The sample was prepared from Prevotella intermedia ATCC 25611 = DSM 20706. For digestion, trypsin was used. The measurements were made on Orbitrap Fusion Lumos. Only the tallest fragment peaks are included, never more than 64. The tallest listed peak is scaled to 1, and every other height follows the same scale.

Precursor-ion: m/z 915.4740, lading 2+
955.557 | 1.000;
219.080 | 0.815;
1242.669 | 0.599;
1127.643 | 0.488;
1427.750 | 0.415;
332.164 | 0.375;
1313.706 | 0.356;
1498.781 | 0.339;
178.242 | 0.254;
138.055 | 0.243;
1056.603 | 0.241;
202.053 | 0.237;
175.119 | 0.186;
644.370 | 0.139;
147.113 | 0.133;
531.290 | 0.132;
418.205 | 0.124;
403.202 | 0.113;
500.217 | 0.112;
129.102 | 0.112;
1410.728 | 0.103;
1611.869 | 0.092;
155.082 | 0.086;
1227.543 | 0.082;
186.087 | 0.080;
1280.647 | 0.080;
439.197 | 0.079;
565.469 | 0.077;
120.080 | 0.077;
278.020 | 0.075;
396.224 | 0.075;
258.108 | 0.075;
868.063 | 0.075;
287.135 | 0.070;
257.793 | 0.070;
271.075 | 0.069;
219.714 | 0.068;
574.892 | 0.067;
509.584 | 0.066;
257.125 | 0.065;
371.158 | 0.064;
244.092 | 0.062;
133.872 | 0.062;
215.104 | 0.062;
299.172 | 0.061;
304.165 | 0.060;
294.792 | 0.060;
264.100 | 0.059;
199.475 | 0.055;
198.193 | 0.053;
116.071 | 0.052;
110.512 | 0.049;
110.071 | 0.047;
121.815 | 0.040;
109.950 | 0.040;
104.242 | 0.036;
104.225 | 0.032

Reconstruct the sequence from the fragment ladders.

Precursor record: m/z 915.4740 | charge 2+ | neutral mass 1828.933 Da.

We read the y series from the C-terminus, starting from water plus a proton (19.018):
y1 175.119: +156.101 = R
y2 304.165: +129.046 = E
y3 418.205: +114.040 = N
y4 531.290: +113.085 = L/I
y5 644.370: +113.080 = L/I
y(n) 955.557: +311.187 = unidentified residues
y(n) 1056.603: +101.046 = T
y(n) 1127.643: +71.040 = A
y(n) 1242.669: +115.026 = D
y(n) 1313.706: +71.037 = A
y(n) 1427.750: +114.044 = N
y(n) 1498.781: +71.031 = A
y(n) 1611.869: +113.088 = L/I
MH+ minus the last y ion: 218.07 = maybe A + M(+15.99), or M + S; order not shown

b ladder, read from the N-terminal end, beginning with a proton (1.007):
b2 219.080: +218.073 = maybe A + M(+15.99), or M + S; order not shown
b3 332.164: +113.084 = L/I
b4 403.202: +71.038 = A

Reading, N- to C-terminus: {218.073}LANADAT{311.187}LLNER (unresolved stretches are given as masses). I and L are not distinguished.

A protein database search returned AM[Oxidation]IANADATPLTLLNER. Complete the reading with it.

The gap of 218.073 is AM[Oxidation], calculated 218.073.
The gap of 311.187 is PLT, calculated 311.185.
The peptide's calculated mass is 1828.935 Da.

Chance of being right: 0.99
Explained peaks: 175.119 is y1 | 304.165 is y2 | 418.205 is y3 | 531.290 is y4 | 644.370 is y5 | 955.557 is y8 | 1056.603 is y9 | 1127.643 is y10 | 1242.669 is y11 | 1313.706 is y12 | 1427.750 is y13 | 1498.781 is y14 | 1611.869 is y15 | 219.080 is b2 | 332.164 is b3 | 403.202 is b4 | 287.135 is y2-NH3 | 1410.728 is y13-NH3 | 155.082 is b2-CH4SO | 500.217 is b5-NH3 | 186.087 is int. AN | 244.092 is int. NE | 257.125 is int. ANA | 258.108 is int. ADA | 299.172 is int. IAN